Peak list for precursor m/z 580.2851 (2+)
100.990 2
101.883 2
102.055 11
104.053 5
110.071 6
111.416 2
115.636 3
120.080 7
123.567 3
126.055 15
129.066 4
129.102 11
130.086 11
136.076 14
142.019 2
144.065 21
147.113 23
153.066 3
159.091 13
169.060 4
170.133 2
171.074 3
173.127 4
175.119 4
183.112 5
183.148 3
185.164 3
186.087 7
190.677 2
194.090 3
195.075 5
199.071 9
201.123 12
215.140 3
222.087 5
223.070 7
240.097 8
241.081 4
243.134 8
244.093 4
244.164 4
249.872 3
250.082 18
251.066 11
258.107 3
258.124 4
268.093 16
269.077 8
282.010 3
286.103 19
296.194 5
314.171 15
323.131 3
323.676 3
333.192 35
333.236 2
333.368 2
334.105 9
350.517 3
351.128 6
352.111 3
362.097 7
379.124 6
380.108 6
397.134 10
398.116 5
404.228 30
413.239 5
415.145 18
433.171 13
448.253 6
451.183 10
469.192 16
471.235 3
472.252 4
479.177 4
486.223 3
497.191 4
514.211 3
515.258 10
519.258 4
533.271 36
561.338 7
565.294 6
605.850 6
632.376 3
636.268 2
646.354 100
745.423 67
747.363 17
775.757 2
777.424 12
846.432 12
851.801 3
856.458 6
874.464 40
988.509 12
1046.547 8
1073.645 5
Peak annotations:
mz,ion
147.113,y1
333.192,y2
404.228,y3
533.271,y4
646.354,y5
745.423,y6
874.464,y7
988.509,y8
286.103,b2
415.145,b3
514.211,b4
129.102,y1-H2O
130.086,y1-NH3
515.258,y4-H2O
856.458,y7-H2O
268.093,b2-H2O
269.077,b2-NH3
397.134,b3-H2O
398.116,b3-NH3
497.191,b4-NH3
144.065,a1
258.107,a2
215.140,int(LE-CO)
243.134,int(LE)
244.093,int(NE)
258.124,int(AW)
314.171,int(LEA)
413.239,int(VLEA)
102.055,imm E
159.091,imm W
Top hit: [Acetyl]-ENEVLEAWK, 99%
Theoretical neutral mass: 1158.5557 Da
Explained intensity: 58%
Taxon: Homo sapiens
Precursor neutral mass: 1158.556 Da
Stretches of unproven order: none

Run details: Sample from Homo sapiens. Proteins were proteolysed with trypsin. Note that fragmentation was by HCD.